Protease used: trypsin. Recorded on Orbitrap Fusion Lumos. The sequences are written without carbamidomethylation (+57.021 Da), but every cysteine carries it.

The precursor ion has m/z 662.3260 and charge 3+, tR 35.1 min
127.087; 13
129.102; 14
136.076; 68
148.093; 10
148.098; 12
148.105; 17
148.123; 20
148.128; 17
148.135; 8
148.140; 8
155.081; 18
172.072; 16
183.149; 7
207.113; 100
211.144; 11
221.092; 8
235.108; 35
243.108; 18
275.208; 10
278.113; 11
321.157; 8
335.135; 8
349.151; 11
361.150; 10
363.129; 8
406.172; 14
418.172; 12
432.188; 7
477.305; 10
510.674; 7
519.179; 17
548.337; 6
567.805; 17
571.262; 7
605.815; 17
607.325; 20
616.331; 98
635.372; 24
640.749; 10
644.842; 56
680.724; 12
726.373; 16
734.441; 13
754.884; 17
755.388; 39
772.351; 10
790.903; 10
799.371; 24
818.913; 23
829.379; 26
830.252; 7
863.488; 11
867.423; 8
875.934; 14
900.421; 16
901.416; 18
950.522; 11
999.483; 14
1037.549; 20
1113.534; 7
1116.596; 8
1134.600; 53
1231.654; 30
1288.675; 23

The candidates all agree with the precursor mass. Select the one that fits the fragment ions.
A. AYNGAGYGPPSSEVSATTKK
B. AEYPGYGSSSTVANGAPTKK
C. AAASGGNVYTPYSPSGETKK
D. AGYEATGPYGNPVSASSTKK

Option A, AYNGAGYGPPSSEVSATTKK. Ion types: b and y; matched: 21 for A, 1 for B, 1 for C and 1 for D.

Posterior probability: 0.99
Matched peaks:
- 275.208: y2
- 477.305: y4
- 548.337: y5
- 635.372: y6
- 734.441: y7
- 863.488: y8
- 950.522: y9
- 1037.549: y10
- 1134.600: y11
- 567.805: y11++
- 1231.654: y12
- 616.331: y12++
- 1288.675: y13
- 644.842: y13++
- 726.373: y14++
- 754.884: y15++
- 818.913: y17++
- 875.934: y18++
- 235.108: b2
- 349.151: b3
- 406.172: b4
- 129.102: y1-H2O
- 1116.596: y11-H2O
- 607.325: y12-H2O++
- 867.423: y18-NH3++
- 207.113: a2
- 321.157: a3
- 127.087: internal GP-CO
- 155.081: internal GP
- 172.072: internal NG
- 221.092: internal GY
- 243.108: internal NGA
- 278.113: internal YN
- 335.135: internal YNG
- 136.076: imm. Y